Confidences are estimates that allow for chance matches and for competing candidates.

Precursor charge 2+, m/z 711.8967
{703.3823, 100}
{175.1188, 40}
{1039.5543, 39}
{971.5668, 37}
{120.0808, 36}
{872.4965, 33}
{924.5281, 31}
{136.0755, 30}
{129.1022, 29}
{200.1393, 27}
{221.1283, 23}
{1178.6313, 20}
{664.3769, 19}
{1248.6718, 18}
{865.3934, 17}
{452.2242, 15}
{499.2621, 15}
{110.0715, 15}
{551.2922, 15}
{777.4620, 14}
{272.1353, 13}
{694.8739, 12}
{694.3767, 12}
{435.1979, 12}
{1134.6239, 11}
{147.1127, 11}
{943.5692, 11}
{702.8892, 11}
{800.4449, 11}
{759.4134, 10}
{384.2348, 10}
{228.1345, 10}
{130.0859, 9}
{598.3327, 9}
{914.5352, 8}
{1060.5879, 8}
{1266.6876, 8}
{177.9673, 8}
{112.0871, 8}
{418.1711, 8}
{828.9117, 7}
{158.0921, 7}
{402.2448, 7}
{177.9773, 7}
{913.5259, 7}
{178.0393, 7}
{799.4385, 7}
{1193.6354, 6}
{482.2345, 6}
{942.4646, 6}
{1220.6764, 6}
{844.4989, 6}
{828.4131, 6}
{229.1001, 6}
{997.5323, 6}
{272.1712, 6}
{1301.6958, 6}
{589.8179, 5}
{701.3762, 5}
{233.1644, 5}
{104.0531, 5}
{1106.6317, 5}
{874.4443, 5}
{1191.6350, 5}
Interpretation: NLRDFLLVYNR, 0.99
Modified residues: none
Molecular formula: C65H103N19O17
Matched intensity: 69%
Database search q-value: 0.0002
Species: Homo sapiens
Neutral mass: 1421.779 Da
Identified fragments:
175.12  y1
452.22  y3
551.29  y4
664.38  y5
777.46  y6
924.53  y7
1039.55  y8
598.33  y9++
228.13  b2
384.23  b3
499.26  b4
759.41  b6
872.50  b7
971.57  b8
1134.62  b9
1248.67  b10
158.09  y1-NH3
272.14  y2-NH3
435.20  y3-NH3
1178.63  y9-NH3
589.82  y9-NH3++
482.23  b4-NH3
200.14  a2
844.50  a7
943.57  a8
1106.63  a9
1220.68  a10
702.89  precursor-H2O++
703.38  precursor-NH3++
112.09  immonium R-NH3
120.08  immonium F
136.08  immonium Y

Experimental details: The sample was obtained from Homo sapiens. Sample details: material: right atrium biopsy; clinical group: mitral valve regurgitation; fraction: 6. Proteins were proteolysed with trypsin. The instrument in this experiment was Q Exactive; ions were fragmented by HCD.